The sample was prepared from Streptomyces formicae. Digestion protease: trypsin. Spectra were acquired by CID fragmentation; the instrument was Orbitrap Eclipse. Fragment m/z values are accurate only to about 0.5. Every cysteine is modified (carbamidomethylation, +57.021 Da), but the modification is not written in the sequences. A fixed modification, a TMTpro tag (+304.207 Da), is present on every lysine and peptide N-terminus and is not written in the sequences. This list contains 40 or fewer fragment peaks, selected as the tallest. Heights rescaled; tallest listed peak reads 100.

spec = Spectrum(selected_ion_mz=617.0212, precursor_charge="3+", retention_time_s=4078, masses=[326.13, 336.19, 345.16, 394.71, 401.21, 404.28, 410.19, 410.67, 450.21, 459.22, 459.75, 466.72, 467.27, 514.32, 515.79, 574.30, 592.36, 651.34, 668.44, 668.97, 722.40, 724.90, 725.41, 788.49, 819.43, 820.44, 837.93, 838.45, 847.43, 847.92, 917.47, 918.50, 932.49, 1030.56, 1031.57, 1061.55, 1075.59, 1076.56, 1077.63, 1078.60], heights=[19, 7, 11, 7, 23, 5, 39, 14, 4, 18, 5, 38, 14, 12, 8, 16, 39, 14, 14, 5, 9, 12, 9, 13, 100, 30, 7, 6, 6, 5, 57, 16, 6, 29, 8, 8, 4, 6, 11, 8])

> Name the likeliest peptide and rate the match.
VSTPVELPAHLPER - 99%

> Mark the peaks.
819.43: y7 | 917.47: b6 | 592.36: b3 | 410.19: y7²⁺ | 466.72: y8²⁺ | 820.44: y7 isotope | 1030.56: b7 | 401.21: y3 | 326.13: y5²⁺ | 459.22: b6²⁺ | 574.30: b3-H2O | 918.50: b6 isotope | 651.34: y5 | 668.44: b10²⁺ | 788.49: b5 | 724.90: b11²⁺ | 514.32: y4 | 345.16: b4²⁺ | 722.40: y6 | 515.79: b7²⁺ | 1031.57: b7 isotope | 1061.55: y9 | 394.71: b5²⁺ | 837.93: b13²⁺ | 932.49: y8 | 404.28: b1

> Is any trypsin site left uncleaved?
It has none.

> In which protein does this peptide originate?
Uncharacterized protein (KY5_4213, A0A291QBZ8), residues 347 to 360.